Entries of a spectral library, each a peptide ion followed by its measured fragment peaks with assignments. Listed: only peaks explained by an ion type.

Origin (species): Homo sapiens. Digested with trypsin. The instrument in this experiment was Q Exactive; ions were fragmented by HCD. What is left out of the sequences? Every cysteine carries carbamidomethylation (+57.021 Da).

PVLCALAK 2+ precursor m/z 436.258
129.10  275 [y1-H2O]
130.09  165 [y1-NH3]
133.04  28 [imm C(cam)]
147.11  247 [y1]
157.13  21 [int(AL-CO)]
169.13  999 [a2]
185.13  25 [int(AL)]
185.16  45 [int(VL-CO)]
197.13  357 [b2]
200.14  36 [y2-H2O]
213.16  47 [int(VL)]
218.15  172 [y2]
232.08  71 [int(CA)]
274.12  93 [int(LC)]
310.21  51 [b3]
331.23  111 [y3]
345.16  461 [int(LCA)]
373.19  36 [int(VLC)]
402.27  122 [y4]
416.20  117 [int(CALA)]
444.23  78 [int(VLCA)]
458.24  97 [int(LCAL)]
470.24  52 [b4]
513.29  26 [a5]
541.28  116 [b5]
562.30  212 [y5]
654.37  28 [b6]
675.38  802 [y6]
774.45  404 [y7]
Chance of being right: 99%